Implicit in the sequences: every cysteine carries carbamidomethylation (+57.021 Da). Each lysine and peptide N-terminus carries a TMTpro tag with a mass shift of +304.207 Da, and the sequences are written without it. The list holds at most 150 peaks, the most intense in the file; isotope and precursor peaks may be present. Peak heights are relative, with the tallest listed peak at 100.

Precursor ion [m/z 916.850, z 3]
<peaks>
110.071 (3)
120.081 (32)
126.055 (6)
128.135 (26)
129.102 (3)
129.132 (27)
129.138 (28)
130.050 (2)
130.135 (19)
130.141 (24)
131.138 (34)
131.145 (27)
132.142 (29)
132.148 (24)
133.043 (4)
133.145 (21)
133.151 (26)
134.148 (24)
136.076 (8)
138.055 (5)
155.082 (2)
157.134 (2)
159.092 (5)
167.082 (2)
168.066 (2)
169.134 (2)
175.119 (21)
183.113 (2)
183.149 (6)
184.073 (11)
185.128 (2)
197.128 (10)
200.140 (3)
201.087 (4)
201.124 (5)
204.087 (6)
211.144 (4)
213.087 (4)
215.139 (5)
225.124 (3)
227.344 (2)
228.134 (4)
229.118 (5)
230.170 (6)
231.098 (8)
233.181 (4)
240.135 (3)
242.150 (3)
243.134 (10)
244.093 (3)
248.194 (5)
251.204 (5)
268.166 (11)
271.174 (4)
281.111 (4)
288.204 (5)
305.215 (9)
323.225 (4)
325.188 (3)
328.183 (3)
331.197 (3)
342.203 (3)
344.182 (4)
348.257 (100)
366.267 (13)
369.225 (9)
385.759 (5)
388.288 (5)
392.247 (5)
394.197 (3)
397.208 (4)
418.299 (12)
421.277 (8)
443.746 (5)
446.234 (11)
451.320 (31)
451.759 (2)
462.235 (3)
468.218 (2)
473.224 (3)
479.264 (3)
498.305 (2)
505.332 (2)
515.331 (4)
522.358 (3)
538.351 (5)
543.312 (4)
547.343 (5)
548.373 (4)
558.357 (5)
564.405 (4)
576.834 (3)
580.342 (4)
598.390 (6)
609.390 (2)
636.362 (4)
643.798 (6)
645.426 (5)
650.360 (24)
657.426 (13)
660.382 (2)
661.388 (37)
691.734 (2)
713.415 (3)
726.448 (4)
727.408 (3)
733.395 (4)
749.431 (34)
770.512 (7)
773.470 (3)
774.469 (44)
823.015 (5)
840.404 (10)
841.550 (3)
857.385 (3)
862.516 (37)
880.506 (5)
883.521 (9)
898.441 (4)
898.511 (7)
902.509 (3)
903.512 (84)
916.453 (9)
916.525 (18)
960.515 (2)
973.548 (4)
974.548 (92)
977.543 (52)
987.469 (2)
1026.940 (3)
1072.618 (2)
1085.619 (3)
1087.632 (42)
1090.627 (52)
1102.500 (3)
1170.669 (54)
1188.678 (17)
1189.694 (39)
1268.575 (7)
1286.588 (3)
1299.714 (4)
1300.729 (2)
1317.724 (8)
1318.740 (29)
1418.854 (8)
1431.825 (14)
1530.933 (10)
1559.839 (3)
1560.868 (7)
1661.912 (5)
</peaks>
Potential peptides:
1. IENLEALTELEVLDISFNLLR (confidence 99%)
Modified residues: only the fixed ones
Share of listed intensity explained: 66%
Cleavages seen: 18 of 20
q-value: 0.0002
Precursor neutral mass: 2747.528 Da
Fragment assignments: {"175.119": "y1", "288.204": "y2", "515.331": "y4", "749.431": "y6", "862.516": "y7", "977.543": "y8", "1090.627": "y9", "1189.694": "y10", "1318.740": "y11", "1431.825": "y12", "1560.868": "y13", "1661.912": "y14", "418.299": "b1", "547.343": "b2", "661.388": "b3", "774.469": "b4", "903.512": "b5", "974.548": "b6", "1087.632": "b7", "1188.678": "b8", "1317.724": "b9", "1559.839": "b11", "271.174": "y2-NH3", "498.305": "y4-NH3", "960.515": "y8-NH3", "1072.618": "y9-H2O", "1170.669": "b8-H2O", "1299.714": "b9-H2O", "157.134": "internal-AL-CO", "183.113": "internal-IS-H2O", "185.128": "internal-AL", "197.128": "internal-LT-H2O", "200.140": "internal-NL-CO", "201.087": "internal-EA", "201.124": "internal-IS", "213.087": "internal-TE-H2O", "215.139": "internal-LT", "225.124": "internal-LE-H2O", "228.134": "internal-NL", "229.118": "internal-EV", "231.098": "internal-TE", "243.134": "internal-LE", "244.093": "internal-EN", "342.203": "internal-LEV", "344.182": "internal-LTE", "462.235": "internal-ISFN", "473.224": "internal-TELE", "120.081": "immonium F", "305.215": "intact tag", "128.135": "tag reporter", "129.132": "tag reporter", "129.138": "tag reporter", "130.135": "tag reporter", "130.141": "tag reporter", "131.138": "tag reporter", "131.145": "tag reporter", "132.142": "tag reporter", "132.148": "tag reporter", "133.145": "tag reporter", "133.151": "tag reporter", "134.148": "tag reporter"}

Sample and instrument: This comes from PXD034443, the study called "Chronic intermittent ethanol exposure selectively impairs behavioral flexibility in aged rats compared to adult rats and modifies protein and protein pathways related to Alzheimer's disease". Sample origin: Rattus norvegicus. Sample details: material: hippocampus; time: aged (70 weeks old at start); tmt mix: ethanol gavage and water gavage rats; fraction: 7. Proteolysis: trypsin. The data come from Q Exactive HF.